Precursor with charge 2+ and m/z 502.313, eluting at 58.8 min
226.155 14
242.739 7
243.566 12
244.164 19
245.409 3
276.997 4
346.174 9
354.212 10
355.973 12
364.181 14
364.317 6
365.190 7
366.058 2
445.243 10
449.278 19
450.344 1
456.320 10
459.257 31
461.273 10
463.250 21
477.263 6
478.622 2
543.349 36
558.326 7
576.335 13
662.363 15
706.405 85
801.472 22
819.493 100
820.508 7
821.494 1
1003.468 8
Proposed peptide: ALLYSIVPK
Reliability: 99%
PTMs: none; Calculated mass: 1002.6114 Da; Intensity explained: 60%; Bonds covered: 5 of 8; Order not fixed by the main ion series: A1-L2, I6-V7, P8-K9
What each peak is:
819.493,y7
706.405,y6
543.349,y5
801.472,y7-H2O
463.250,internal YSIV
244.164,y2
226.155,y2-H2O
461.273,b4
456.320,y4

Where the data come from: Digestion protease: trypsin. Spectra from timsTOF Pro.